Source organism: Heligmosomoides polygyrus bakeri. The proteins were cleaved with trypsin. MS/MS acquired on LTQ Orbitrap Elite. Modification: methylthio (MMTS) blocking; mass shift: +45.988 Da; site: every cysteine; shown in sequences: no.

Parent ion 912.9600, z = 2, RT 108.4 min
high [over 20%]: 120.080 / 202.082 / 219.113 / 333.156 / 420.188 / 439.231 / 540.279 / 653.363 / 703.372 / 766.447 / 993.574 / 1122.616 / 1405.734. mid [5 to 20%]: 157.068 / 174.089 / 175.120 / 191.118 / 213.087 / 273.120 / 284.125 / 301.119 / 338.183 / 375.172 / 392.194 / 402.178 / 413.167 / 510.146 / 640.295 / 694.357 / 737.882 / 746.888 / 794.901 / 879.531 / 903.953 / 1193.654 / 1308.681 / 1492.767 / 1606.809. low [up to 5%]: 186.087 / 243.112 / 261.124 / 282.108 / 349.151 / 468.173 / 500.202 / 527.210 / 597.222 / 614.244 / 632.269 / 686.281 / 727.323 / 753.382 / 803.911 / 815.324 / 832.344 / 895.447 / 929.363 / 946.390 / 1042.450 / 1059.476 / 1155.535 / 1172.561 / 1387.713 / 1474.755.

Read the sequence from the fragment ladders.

Precursor: m/z 912.9600; charge: 2+; neutral mass: 1823.905 Da.

y series from the C-terminal end, starting value H2O + H+ (19.018):
y1 175.120: +156.102 = R
y2 338.183: +163.063 = Y
y3 439.231: +101.048 = T
y4 540.279: +101.048 = T
y5 653.363: +113.084 = L/I
y6 766.447: +113.084 = L/I
y7 879.531: +113.084 = L/I
y8 993.574: +114.043 = N
y9 1122.616: +129.042 = E
y10 1193.654: +71.038 = A
y11 1308.681: +115.027 = D
y12 1405.734: +97.053 = P
y13 1492.767: +87.033 = S
y14 1606.809: +114.042 = N
What remains between the final y ion and the whole peptide (MH+)? 218.10 = tentatively A + F, order unknown

Starting from a proton (1.007), the b series reads from the N-terminus:
b2 219.113: +218.106 = tentatively A + F, order unknown
b3 333.156: +114.043 = N
b4 420.188: +87.032 = S
b6 632.269: +212.081 = tentatively D + P, order unknown
b8 832.344: +200.075 = tentatively A + E, order unknown
b9 946.390: +114.046 = N
b10 1059.476: +113.086 = L/I
b11 1172.561: +113.085 = L/I

Reading, N- to C-terminus: [218.106]NSPDAENLLLTTYR (unresolved stretches are given as masses). L is written for L/I.

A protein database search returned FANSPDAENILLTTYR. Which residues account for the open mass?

218.106 = FA (calculated 218.106)
The peptide's calculated mass is 1823.905 Da.

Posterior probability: 0.99
Ions assigned: {"y(12)": 1405.734, "y(12)++": 703.372, "y(6)": 766.447, "b(2)": 219.113, "y(4)": 540.279, "b(3)": 333.156, "immonium F": 120.080, "y(5)": 653.363, "b(4)": 420.188, "y(8)": 993.574, "y(9)": 1122.616, "NS internal": 202.082, "y(3)": 439.231, "a(2)": 191.118, "y(10)": 1193.654, "y(13)++": 746.888, "y(13)": 1492.767, "prec-H2O++": 903.953, "y(11)": 1308.681, "a(4)": 392.194, "y(7)": 879.531, "b(4)-H2O": 402.178, "y(14)-H2O++": 794.901, "NS-CO internal": 174.089, "y(2)": 338.183, "y(1)": 175.120, "PDAE internal": 413.167, "y(13)-H2O++": 737.882, "PDAENI internal": 640.295, "ANS internal": 273.120, "PD internal": 213.087, "y(14)": 1606.809, "PDA internal": 284.125, "PDAEN internal": 527.210, "b(7)-NH3": 686.281, "y(12)-H2O": 1387.713, "AN internal": 186.087, "b(10)": 1059.476, "b(8)-NH3": 815.324, "b(10)-NH3": 1042.450, "b(6)": 632.269, "b(8)": 832.344, "y(14)++": 803.911, "b(9)": 946.390, "b(9)-NH3": 929.363, "b(11)-NH3": 1155.535, "b(11)": 1172.561, "y(13)-H2O": 1474.755}